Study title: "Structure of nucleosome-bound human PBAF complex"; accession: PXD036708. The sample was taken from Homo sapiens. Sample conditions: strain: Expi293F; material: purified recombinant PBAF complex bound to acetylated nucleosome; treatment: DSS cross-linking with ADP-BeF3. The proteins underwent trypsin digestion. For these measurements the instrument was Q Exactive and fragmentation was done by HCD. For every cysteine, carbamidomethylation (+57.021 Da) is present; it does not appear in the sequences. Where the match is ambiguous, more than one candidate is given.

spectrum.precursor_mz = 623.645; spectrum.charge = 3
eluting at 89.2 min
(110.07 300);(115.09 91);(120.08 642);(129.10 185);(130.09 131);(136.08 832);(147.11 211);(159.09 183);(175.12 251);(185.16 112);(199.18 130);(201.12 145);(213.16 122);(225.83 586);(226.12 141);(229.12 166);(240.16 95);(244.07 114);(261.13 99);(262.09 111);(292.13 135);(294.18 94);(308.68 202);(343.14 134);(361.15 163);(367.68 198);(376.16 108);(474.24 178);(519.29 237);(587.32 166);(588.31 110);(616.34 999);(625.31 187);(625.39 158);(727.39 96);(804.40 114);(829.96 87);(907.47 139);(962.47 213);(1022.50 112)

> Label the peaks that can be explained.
{"Imm-F": 120.08, "y1-H2O": 129.10, "y1-NH3": 130.09, "Imm-Y": 136.08, "y1": 147.11, "VL-CO internal": 185.16, "TV internal": 201.12, "VL internal": 213.16, "QP internal": 226.12, "LD internal": 229.12, "b2-H2O": 244.07, "LM[Oxidation] internal": 261.13, "b2": 262.09, "YQ internal": 292.13, "y2": 294.18, "y5++": 308.68, "b3-H2O": 343.14, "b3": 361.15, "M[Oxidation]LD internal": 376.16, "b4": 474.24, "y4": 519.29, "b5": 587.32, "y5": 616.34, "y7": 907.47, "b8": 962.47, "y8": 1022.50}

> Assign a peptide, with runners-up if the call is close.
- CTVLLM[Oxidation]LDYQPPQFK [very strong, 99%]

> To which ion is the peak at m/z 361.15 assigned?
The signal at m/z 361.15 is annotated b3: the first 3 residues (CTV), charge 1+.

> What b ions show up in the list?
b2, b3, b4, b5 and b8.

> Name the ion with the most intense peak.
The peak at m/z 616.34 is the ion y5, which here means the last 5 residues (PPQFK), charge 1+.